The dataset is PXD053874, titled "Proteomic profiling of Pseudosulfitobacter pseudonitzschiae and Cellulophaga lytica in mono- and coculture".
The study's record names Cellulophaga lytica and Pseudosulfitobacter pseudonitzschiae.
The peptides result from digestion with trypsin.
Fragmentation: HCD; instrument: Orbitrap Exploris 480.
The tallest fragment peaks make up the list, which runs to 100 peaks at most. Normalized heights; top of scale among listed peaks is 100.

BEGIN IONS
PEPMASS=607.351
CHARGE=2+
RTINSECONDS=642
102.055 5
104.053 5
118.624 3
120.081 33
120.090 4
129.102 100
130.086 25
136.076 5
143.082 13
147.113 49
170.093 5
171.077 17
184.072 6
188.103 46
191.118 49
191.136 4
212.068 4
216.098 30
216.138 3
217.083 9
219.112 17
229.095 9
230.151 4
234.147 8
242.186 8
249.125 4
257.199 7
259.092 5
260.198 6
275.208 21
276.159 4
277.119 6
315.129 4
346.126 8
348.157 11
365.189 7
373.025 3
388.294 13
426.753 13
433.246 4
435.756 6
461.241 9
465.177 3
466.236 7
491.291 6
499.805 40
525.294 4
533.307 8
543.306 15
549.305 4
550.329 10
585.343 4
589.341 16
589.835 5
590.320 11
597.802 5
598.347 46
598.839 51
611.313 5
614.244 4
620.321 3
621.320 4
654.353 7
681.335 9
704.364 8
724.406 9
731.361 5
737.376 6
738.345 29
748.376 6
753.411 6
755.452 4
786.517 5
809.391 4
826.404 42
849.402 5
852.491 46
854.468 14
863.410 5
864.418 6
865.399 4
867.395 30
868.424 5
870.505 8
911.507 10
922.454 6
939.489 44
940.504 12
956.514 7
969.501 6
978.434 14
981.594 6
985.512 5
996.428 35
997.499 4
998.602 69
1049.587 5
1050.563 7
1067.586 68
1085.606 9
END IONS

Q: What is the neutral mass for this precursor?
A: A neutral mass of 1212.687 Da follows from (m/z − 1.00728) × 2.

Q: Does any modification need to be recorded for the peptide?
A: No, there is none to report.

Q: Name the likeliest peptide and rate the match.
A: NTPDRIELKK [99%]

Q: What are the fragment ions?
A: 102.06 = immonium E, 129.10 = y1-18, 130.09 = y1-17, 147.11 = y1, 188.10 = a2, 216.10 = b2, 242.19 = int(LK), 257.20 = y2-18, 275.21 = y2, 388.29 = y3, 461.24 = b8-18^2+, 491.29 = y8-17^2+, 499.81 = y8^2+, 525.29 = b9-18^2+, 550.33 = y9^2+, 598.35 = parent-18^2+, 598.84 = parent-17^2+, 611.31 = int(PDRIE), 786.52 = y6, 826.40 = b7, 939.49 = b8, 998.60 = y8, 1050.56 = b9-17, 1067.59 = b9
Probable second peptide in the scan: AFEEGSQTMSK, 2+, precursor 607.77. Ions: 219.11 = b2, 234.15 = y2, 348.16 = b3, 466.24 = y4, 738.35 = y7, 867.40 = y8, 996.43 = y9